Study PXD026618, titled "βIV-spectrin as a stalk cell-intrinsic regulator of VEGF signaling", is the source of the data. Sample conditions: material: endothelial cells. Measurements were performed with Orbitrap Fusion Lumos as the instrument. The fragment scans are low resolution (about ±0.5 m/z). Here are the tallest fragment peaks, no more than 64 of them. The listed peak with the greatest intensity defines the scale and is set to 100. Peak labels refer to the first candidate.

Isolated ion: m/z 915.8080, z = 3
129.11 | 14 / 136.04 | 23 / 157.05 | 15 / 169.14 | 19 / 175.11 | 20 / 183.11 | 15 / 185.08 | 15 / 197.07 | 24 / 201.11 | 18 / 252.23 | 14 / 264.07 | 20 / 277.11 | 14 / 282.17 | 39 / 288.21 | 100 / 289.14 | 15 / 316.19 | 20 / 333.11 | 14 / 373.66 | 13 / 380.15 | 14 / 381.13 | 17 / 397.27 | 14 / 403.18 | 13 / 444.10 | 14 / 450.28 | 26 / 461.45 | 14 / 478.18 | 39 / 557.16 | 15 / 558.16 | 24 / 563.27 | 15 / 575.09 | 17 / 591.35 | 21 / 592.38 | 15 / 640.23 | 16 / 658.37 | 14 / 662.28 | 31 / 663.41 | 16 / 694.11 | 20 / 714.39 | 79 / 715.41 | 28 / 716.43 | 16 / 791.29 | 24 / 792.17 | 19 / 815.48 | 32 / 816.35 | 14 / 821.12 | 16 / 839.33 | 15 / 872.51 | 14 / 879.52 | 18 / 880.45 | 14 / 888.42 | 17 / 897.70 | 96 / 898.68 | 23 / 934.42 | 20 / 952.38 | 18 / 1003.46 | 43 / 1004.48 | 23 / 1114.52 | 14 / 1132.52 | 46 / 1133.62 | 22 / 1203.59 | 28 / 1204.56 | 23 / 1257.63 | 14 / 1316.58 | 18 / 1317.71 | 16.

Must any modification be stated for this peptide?
Yes. The peptide carries the following: oxidation on M3.

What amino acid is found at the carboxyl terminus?
That is arginine (R).

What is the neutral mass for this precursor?
First m/z − 1.00728, then × 3: 2744.402 Da.

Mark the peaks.
175.11	y1
288.21	y2
403.18	y3
714.39	y6
815.48	y7
1003.46	y9
1132.52	y10
1203.59	y11
1316.58	y12
897.70	y17++
575.09	b5
839.33	b7
952.38	b8
157.05	y1-H2O
1114.52	y10-H2O
444.10	b4-H2O
557.16	b5-H2O
558.16	b5-NH3
934.42	b8-H2O
136.04	imm. Y
816.35	y7 isotope
1004.48	y9 isotope
1133.62	y10 isotope
1204.56	y11 isotope
1317.71	y12 isotope

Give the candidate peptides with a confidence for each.
1. EGM(+15.99)QLTYLPPSPVLAESTTPITDIR, high

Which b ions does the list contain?
b5, b7 and b8.